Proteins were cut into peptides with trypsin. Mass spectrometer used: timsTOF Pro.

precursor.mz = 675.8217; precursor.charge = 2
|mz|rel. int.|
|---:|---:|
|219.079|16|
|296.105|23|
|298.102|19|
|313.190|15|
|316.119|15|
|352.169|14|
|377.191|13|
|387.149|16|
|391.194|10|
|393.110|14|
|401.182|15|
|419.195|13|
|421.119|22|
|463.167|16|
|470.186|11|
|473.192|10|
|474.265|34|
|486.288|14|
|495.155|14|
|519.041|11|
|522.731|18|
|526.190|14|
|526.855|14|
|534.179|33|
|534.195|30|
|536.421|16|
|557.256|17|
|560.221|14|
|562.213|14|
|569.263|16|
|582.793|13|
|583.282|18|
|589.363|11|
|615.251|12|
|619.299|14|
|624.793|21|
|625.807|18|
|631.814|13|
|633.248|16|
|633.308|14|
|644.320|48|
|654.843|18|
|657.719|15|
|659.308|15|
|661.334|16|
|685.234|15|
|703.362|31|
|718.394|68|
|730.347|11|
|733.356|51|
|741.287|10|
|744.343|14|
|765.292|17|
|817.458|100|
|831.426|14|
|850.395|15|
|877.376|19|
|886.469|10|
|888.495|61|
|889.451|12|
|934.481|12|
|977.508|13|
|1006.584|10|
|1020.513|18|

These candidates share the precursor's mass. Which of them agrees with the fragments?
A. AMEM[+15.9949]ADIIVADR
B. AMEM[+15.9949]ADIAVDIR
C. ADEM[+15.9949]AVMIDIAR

Chosen: C (ADEM[+15.9949]AVMIDIAR). Matched b and y ions stand at 0 for A, 0 for B and 9 for C.

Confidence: very strong, 99%
Interpreted peaks:
817.46  y7
718.39  y6
888.50  y8
474.27  y4
534.18  b5
877.38  b8
298.10  b3-H2O
633.25  b6
316.12  b3
582.79  y10++
615.25  b6-H2O
470.19  b5-CH4SO